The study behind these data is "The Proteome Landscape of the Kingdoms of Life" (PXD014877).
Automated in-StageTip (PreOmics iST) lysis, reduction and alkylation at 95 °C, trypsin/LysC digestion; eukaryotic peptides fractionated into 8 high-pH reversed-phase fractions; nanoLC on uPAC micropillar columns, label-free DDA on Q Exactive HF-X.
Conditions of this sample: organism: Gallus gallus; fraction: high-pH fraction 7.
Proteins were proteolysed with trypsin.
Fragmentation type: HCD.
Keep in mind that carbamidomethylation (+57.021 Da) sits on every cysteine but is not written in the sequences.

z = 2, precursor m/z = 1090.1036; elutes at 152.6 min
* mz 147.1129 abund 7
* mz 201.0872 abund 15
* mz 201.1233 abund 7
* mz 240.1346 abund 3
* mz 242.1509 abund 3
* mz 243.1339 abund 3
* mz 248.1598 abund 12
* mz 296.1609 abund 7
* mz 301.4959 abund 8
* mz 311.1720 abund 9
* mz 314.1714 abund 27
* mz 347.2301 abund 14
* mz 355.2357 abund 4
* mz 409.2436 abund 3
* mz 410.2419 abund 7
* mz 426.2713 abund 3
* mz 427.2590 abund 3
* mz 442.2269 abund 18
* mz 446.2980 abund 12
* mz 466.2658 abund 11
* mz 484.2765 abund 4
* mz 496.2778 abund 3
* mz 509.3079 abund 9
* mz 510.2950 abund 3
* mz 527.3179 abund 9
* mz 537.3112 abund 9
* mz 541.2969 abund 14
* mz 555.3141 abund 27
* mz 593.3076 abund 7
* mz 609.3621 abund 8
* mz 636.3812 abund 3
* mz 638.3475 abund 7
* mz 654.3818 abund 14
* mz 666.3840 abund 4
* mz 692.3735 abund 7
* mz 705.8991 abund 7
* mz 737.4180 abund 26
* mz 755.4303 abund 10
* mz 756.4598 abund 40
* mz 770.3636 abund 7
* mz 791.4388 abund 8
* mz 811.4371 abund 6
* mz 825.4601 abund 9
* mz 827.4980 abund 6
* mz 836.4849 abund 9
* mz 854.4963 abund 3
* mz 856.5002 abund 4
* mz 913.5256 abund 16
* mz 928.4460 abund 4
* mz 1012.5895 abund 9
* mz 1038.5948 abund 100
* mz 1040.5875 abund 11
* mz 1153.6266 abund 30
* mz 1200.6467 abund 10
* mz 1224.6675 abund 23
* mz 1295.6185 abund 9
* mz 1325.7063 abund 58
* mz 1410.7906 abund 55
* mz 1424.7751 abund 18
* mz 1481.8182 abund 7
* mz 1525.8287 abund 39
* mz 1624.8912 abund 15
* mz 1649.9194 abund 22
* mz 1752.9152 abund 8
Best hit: EALLGAVTVTADPNAPNVVVTK - 99%
Elemental formula: C96H163N25O32
Bonds covered: 17 of 21
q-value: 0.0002
Measured neutral mass: 2178.193 Da
Order not shown by the fragments: E1-A2, P13-N14, P16-V18
Fragment matches:
| m/z | ion |
|---|---|
| 147.1129 | y1+ |
| 248.1598 | y2+ |
| 347.2301 | y3+ |
| 446.2980 | y4+ |
| 756.4598 | y7+ |
| 827.4980 | y8+ |
| 1038.5948 | y10+ |
| 1153.6266 | y11+ |
| 1224.6675 | y12+ |
| 1325.7063 | y13+ |
| 1424.7751 | y14+ |
| 1525.8287 | y15+ |
| 1624.8912 | y16+ |
| 201.0872 | b2+ |
| 314.1714 | b3+ |
| 427.2590 | b4+ |
| 484.2765 | b5+ |
| 555.3141 | b6+ |
| 654.3818 | b7+ |
| 755.4303 | b8+ |
| 854.4963 | b9+ |
| 296.1609 | b3-H2O+ |
| 409.2436 | b4-H2O+ |
| 466.2658 | b5-H2O+ |
| 737.4180 | b8-H2O+ |
| 836.4849 | b9-H2O+ |
| 527.3179 | a6+ |
| 201.1233 | VT internal |
| 242.1509 | LGA internal |
| 311.1720 | PNV internal |
| 355.2357 | ALLG internal |
| 410.2419 | PNVV internal |
| 509.3079 | PNVVV internal |
| 593.3076 | PNAPNV internal |